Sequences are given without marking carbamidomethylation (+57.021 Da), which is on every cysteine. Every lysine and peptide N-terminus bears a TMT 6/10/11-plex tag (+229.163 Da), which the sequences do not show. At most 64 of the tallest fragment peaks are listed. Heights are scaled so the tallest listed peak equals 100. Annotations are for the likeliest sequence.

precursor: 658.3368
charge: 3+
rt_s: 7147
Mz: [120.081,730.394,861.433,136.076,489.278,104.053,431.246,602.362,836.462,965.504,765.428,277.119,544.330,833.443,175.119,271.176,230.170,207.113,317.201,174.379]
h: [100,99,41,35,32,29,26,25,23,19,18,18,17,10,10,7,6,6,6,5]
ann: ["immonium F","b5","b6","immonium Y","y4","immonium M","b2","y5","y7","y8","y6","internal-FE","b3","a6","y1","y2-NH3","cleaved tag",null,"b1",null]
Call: SNIDAMFEAYISNLR (firm, 99%)
Mods: only the fixed ones | Elemental formula: C84[13C]4H138N21[15N]O27S | Calculated monoisotopic mass: 1971.9927 Da | Bonds covered: 11 of 14 | Source protein: Keratin 4 (krt4, F1QK60) | Order not shown by the fragments: D4-A5, S12-L14

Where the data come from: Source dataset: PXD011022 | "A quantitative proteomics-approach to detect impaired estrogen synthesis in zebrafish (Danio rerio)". The analysed material came from Danio rerio. Recorded for this sample: material: liver; time: 21 days exposure. Protease for the digest: trypsin. The instrument used was Q Exactive.